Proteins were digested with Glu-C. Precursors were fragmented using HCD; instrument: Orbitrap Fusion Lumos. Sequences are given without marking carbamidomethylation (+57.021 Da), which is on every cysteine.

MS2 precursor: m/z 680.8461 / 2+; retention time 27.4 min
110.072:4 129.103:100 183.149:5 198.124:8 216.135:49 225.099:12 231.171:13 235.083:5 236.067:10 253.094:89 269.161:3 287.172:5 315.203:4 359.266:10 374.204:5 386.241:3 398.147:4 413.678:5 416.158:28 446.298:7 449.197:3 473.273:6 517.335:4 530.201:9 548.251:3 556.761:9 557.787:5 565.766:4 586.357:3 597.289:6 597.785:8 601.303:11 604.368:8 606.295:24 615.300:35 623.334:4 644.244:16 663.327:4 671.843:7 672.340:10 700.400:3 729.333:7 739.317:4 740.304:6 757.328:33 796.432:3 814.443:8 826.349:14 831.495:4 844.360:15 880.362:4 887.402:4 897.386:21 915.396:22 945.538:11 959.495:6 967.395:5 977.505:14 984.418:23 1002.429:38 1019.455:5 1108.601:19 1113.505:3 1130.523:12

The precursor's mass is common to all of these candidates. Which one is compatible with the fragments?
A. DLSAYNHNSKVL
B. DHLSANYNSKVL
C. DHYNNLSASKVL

Candidate C: DHYNNLSASKVL. b and y ion matches: 9 for A, 11 for B and 21 for C.

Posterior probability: 99%
Matched peaks: b(2) (253.094) | int. SK (216.135) | b(9) (1002.429) | b(11)(2+) (615.300) | b(6) (757.328) | b(3) (416.158) | b(11)-H2O(2+) (606.295) | b(9)-H2O (984.418) | b(8) (915.396) | b(8)-H2O (897.386) | y(10) (1108.601) | b(5) (644.244) | b(7) (844.360) | b(7)-H2O (826.349) | y(2) (231.171) | b(10) (1130.523) | a(2) (225.099) | y(9) (945.538) | y(3) (359.266) | precursor-NH3(2+) (672.340) | b(10)-H2O(2+) (556.761) | b(4) (530.201) | int. SK-H2O (198.124) | y(6) (604.368) | y(4) (446.298) | precursor-H2O(2+) (671.843) | a(6) (729.333) | b(6)-NH3 (740.304) | y(9)(2+) (473.273) | int. ASK (287.172) | int. SASK (374.204) | b(2)-H2O (235.083) | b(7)-H2O(2+) (413.678) | b(3)-H2O (398.147) | Imm-H (110.072) | y(11)(2+) (623.334) | b(10)(2+) (565.766) | b(6)-H2O (739.317) | a(8) (887.402) | y(8) (831.495) | y(5) (517.335) | int. SKV (315.203) | b(8)-H2O(2+) (449.197) | y(6)-H2O (586.357) | int. ASKV (386.241) | b(10)-NH3 (1113.505) | int. ASK-H2O (269.161)